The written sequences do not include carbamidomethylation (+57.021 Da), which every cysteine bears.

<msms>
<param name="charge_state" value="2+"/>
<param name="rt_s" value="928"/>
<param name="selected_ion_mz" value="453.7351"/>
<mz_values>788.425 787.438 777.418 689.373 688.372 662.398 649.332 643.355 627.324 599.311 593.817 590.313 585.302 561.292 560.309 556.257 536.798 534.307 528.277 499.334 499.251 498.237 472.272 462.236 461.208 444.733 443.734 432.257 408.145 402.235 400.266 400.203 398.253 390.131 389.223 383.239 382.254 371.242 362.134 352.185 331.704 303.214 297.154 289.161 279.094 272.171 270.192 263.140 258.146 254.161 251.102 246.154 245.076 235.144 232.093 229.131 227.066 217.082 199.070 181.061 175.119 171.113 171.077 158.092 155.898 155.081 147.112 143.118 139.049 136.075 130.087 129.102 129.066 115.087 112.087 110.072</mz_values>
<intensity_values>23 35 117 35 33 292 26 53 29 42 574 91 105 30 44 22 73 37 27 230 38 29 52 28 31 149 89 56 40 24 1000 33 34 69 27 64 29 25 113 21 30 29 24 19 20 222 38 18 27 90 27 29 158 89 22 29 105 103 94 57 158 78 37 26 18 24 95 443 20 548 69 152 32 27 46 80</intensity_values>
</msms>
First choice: EDYVPRK (confidence 0.99)
Molecular formula: C40H63N11O13
Calculated mass: 905.4607 Da
Mass error: -5.5 ppm
Matched intensity: 50%
Backbone bonds with an ion: 6 of 6
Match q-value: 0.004
Precursor neutral mass: 905.456 Da
Order not shown by the fragments: none
Ion assignments:
mz,ion
147.112,y1
303.214,y2
400.266,y3
499.334,y4
662.398,y5
331.704,y5(2+)
777.418,y6
245.076,b2
129.102,y1-H2O
130.087,y1-NH3
382.254,y3-H2O
383.239,y3-NH3
227.066,b2-H2O
390.131,b3-H2O
217.082,a2
444.733,precursor-H2O(2+)
235.144,int. YV-CO
254.161,int. PR
263.140,int. YV
112.087,imm. R-NH3
136.075,imm. Y

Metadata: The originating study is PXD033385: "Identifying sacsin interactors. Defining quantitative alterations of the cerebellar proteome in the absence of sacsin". The study covers Homo sapiens and Mus musculus. Recorded for this sample: strain: C57BL/6; material: cerebellum; genotype: wild type; extract: whole tissue lysate (8 M urea); method: Orbitrap Exploris 480. Cleavage enzyme: trypsin. These are HCD spectra.